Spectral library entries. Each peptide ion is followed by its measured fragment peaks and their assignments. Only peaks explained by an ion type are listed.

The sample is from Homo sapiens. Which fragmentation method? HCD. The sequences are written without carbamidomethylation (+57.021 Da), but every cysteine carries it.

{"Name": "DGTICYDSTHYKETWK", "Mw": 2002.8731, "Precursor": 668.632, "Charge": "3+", "mz": [129.102, 130.086, 133.043, 136.076, 145.061, 147.113, 159.092, 173.056, 246.109, 256.093, 274.103, 274.123, 288.135, 296.106, 324.101, 333.192, 369.177, 434.239, 439.128, 496.254, 563.283, 590.293, 647.807, 691.376, 729.338, 800.348, 800.845, 809.353, 854.442, 865.895, 866.398, 991.496, 1092.550, 1179.578, 1294.605, 1457.668], "intensity": [23, 17, 19, 14, 14, 29, 21, 28, 21, 43, 68, 14, 8, 47, 13, 25, 14, 16, 23, 10, 10, 16, 21, 18, 53, 15, 19, 100, 34, 15, 22, 21, 11, 14, 21, 12], "annotation": ["y1-H2O+", "y1-NH3+", "imm. C(cam)", "imm. Y", "a2+", "y1+", "imm. W", "b2+", "a3+", "b3-H2O+", "b3+", "int. IC", "int. TW", "int. CY-CO", "int. CY", "y2+", "b4-H2O+", "y3+", "int. CYD", "y7++", "y4+", "y9++", "y10++", "y5+", "y11++", "y12-H2O++", "y12-NH3++", "y12++", "y6+", "y13++", "y13++ isotope", "y7+", "y8+", "y9+", "y10+", "y11+"]}
Match probability: 99%

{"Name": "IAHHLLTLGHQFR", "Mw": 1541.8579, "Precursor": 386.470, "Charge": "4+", "mz": [110.072, 120.081, 157.134, 175.120, 181.109, 185.130, 209.104, 223.156, 251.150, 286.671, 294.157, 322.188, 322.667, 379.210, 407.903, 429.734, 450.246, 453.588, 459.246, 477.267, 486.274, 486.779, 542.815, 587.309, 611.348, 644.328, 757.419, 971.549], "intensity": [18, 6, 14, 3, 4, 6, 27, 4, 6, 4, 4, 7, 5, 6, 6, 21, 13, 52, 13, 100, 12, 13, 7, 5, 38, 21, 6, 5], "annotation": ["imm. H", "imm. F", "a2+", "y1+", "int. AH-CO", "b2+", "int. AH", "int. HL-CO", "int. HL", "b5++", "y4++", "b3+", "y5++", "y6++", "b11+++", "y7++", "y3+", "y11+++", "b4+", "y12+++", "y8++", "y8++ isotope", "y9++", "y4+", "b11++", "y5+", "y6+", "y8+"]}
Match probability: 90%

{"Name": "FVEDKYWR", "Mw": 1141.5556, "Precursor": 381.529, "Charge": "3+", "mz": [120.083, 136.078, 158.095, 159.094, 175.121, 201.126, 219.152, 229.122, 244.133, 247.148, 318.174, 326.687, 361.203, 384.201, 439.718, 448.724, 498.258, 507.247, 524.269, 652.366, 750.367, 767.394, 896.438], "intensity": [100, 4, 2, 1, 16, 10, 26, 4, 3, 3, 2, 3, 25, 5, 18, 4, 7, 1, 38, 13, 1, 18, 8], "annotation": ["imm. F", "imm. Y", "y1-NH3+", "imm. W", "y1+", "int. VE-CO", "a2+", "int. VE", "int. DK", "b2+", "y4-NH3++", "y4++", "y2+", "y5++", "y6-H2O++", "y6++", "y7++", "y3-NH3+", "y3+", "y4+", "y5-NH3+", "y5+", "y6+"]}
Match probability: 99%

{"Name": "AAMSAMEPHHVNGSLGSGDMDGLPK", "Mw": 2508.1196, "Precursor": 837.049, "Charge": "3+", "mz": [115.087, 129.102, 143.082, 147.113, 226.155, 244.166, 272.106, 274.122, 290.117, 343.144, 361.154, 364.161, 414.182, 414.270, 432.193, 660.339, 792.373, 832.384, 860.918, 909.434, 909.933, 919.417, 964.949, 973.953, 976.434, 1039.472, 1074.994, 1089.525, 1109.994, 1118.512, 1184.036, 1347.628], "intensity": [18, 8, 22, 7, 18, 100, 9, 16, 15, 16, 20, 25, 8, 38, 8, 8, 16, 25, 8, 54, 81, 19, 20, 6, 59, 40, 24, 8, 18, 48, 8, 17], "annotation": ["a2+", "y1-H2O+", "b2+", "y1+", "y2-H2O+", "y2+", "int. AMS-H2O", "b3+", "int. AMS", "b4-H2O+", "b4+", "int. EPH", "b5-H2O+", "y4+", "b5+", "y6+", "y16++", "y8+", "y17++", "y18++", "y18++ isotope", "y9+", "y19-H2O++", "y19++", "y10+", "y20++", "y21++", "y11+", "y22-NH3++", "y22++", "y23++", "y14+"]}
Match probability: 99%

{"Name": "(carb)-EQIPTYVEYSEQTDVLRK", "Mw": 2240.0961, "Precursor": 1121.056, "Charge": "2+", "mz": [136.076, 145.061, 171.113, 173.056, 181.097, 199.108, 240.098, 258.109, 273.119, 283.104, 284.088, 301.114, 303.214, 344.161, 362.171, 386.204, 392.182, 414.198, 461.240, 515.367, 590.283, 630.394, 731.448, 733.882, 753.349, 815.412, 859.504, 914.459, 988.543, 1075.576, 1238.638, 1349.677, 1350.682, 1367.681, 1466.745, 1629.810, 1730.853, 1827.913], "intensity": [6, 5, 4, 36, 6, 8, 8, 13, 10, 6, 4, 100, 3, 16, 15, 4, 3, 16, 10, 16, 7, 2, 4, 2, 2, 2, 8, 12, 7, 18, 19, 2, 3, 27, 17, 8, 6, 73], "annotation": ["imm. Y", "a1+", "int. PT-CO", "b1+", "int. PT-H2O", "int. PT", "int. EQ-H2O", "int. EQ", "a2+", "b2-H2O+", "b2-NH3+", "b2+", "y2+", "int. PTY-H2O", "int. PTY", "a3+", "int. YVE", "b3+", "int. PTYV", "y4+", "int. PTYVE", "y5+", "y6+", "y12++", "int. PTYVEY", "y13++", "y7+", "y15++", "y8+", "y9+", "y10+", "y11-H2O+", "y11-H2O+ isotope", "y11+", "y12+", "y13+", "y14+", "y15+"]}
Match probability: 99%